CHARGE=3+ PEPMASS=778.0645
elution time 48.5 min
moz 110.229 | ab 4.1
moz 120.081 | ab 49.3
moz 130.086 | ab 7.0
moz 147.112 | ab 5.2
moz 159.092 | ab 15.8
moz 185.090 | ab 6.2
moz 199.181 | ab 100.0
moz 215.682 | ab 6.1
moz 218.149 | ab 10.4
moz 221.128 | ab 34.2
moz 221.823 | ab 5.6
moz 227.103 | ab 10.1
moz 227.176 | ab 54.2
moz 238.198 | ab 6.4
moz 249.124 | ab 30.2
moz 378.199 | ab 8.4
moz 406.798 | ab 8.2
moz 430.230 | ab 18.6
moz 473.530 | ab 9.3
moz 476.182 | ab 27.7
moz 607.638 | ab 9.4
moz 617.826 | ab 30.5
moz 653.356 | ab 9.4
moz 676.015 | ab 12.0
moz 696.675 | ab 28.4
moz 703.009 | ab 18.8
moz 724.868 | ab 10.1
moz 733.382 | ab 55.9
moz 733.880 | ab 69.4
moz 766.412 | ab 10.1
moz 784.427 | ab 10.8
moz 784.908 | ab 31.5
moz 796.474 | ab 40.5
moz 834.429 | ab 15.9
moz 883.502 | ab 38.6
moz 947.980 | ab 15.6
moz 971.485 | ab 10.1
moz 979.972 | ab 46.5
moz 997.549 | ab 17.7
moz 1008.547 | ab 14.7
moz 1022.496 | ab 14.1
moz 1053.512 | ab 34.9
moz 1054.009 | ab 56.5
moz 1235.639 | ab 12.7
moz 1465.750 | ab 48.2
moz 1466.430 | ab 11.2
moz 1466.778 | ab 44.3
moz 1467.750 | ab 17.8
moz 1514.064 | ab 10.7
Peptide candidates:
- LLFGSM[Oxidation]TTPANWNSPLRPGEK, probability 0.90
PTMs: oxidation on M6; Calculated mass: 2331.1682 Da; Error: +1.5 ppm; Explained intensity: 61%; Cleavages seen: 9 of 20; Measured neutral mass: 2331.172 Da
Peak assignments: immonium F 120.081; y1-NH3 130.086; y1 147.112; immonium W 159.092; internal-SP 185.090; a2 199.181; b2 227.176; y4 430.230; y13-NH3(2+) 724.868; y13(2+) 733.382; y13(2+) M+1 733.880; y7 796.474; y15(2+) 834.429; y8 883.502; y18-CH4SO(2+) 947.980; y18(2+) 979.972; y9 997.549; y19(2+) 1053.512; y19(2+) M+1 1054.009; y13 1465.750

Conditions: Biological source: Homo sapiens. Digestion enzyme: trypsin. Fragmentation was carried out by HCD.